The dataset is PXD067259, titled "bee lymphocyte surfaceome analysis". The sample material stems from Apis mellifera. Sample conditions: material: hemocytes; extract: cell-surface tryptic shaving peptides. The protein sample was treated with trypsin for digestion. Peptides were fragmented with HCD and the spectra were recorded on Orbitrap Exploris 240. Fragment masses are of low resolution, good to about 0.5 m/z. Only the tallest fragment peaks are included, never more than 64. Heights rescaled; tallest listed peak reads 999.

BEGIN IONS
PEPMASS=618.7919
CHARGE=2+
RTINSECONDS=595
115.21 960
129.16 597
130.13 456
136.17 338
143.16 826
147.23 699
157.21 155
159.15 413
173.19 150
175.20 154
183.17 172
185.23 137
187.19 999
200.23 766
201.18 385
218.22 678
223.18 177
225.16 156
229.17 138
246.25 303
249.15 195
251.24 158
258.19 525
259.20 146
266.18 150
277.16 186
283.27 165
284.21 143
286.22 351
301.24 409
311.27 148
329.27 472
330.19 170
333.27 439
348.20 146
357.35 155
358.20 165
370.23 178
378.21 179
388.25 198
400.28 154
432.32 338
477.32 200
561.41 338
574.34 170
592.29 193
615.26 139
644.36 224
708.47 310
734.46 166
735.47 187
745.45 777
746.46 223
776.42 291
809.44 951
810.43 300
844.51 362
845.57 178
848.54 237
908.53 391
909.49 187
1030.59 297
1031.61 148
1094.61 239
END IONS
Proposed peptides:
1. AAGEVTM[Oxidation]EVDAK | 99%
PTMs: oxidation on M7; Formula: C50H85N13O21S; Monoisotopic mass: 1235.5704 Da; Explained intensity: 45%; Backbone bonds with an ion: 10 of 11; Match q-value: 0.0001; Protein's organism: Apis mellifera; Precursor neutral mass: 1235.569 Da; Stretches of unproven order: none
Ion assignments:
m/z 115.21: a2
m/z 129.16: y1-H2O
m/z 143.16: b2
m/z 147.23: y1
m/z 200.23: b3
m/z 218.22: y2
m/z 301.24: a4
m/z 311.27: b4-H2O
m/z 329.27: b4
m/z 333.27: y3
m/z 400.28: a5
m/z 432.32: y4
m/z 561.41: y5
m/z 708.47: y6
m/z 809.44: y7
m/z 810.43: y7 M+1
m/z 908.53: y8
m/z 909.49: y8 M+1
m/z 1094.61: y10